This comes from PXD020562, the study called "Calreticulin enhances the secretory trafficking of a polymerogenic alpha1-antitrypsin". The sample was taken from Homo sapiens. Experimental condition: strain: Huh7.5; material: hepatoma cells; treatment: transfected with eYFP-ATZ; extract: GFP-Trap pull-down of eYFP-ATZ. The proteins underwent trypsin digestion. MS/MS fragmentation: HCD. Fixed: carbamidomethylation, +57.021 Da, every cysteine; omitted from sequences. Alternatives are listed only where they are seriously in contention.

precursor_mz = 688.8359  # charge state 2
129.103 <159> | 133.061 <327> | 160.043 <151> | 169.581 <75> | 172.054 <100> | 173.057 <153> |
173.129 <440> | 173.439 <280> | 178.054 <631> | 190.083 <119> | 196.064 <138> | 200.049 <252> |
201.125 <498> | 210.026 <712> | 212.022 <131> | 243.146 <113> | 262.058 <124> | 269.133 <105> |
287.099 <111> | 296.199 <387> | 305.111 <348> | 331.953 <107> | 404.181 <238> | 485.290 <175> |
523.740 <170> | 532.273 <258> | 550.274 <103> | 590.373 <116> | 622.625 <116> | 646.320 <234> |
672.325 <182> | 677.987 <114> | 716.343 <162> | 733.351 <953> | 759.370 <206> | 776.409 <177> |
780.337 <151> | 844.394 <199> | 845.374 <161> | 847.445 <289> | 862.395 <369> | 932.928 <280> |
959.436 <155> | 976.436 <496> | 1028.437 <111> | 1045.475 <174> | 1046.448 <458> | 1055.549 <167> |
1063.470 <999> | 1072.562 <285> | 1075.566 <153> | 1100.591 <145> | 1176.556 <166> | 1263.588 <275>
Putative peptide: ISLSNESNKVN[+0.9840]GN [confident]
Elemental formula: C55H93N17O24
Theoretical neutral mass: 1375.6579 Da
Precursor error: -0.5 ppm
Explained intensity: 55%
Protein match: Glycogen phosphorylase, liver form (PYGL, P06737)
Location: 835-847
Observed mass: 1375.657 Da
Order taken from the database: none
Peak identities:
- 133.061: y1
- 190.083: y2
- 305.111: y3
- 404.181: y4
- 532.273: y5
- 646.320: y6
- 733.351: y7
- 862.395: y8
- 976.436: y9
- 1063.470: y10
- 1176.556: y11
- 1263.588: y12
- 201.125: b2
- 1072.562: b10
- 173.057: y2-NH3
- 287.099: y3-H2O
- 845.374: y8-NH3
- 1046.448: y10-NH3
- 296.199: b3-H2O
- 1055.549: b10-NH3
- 173.129: a2
- 243.146: internal NK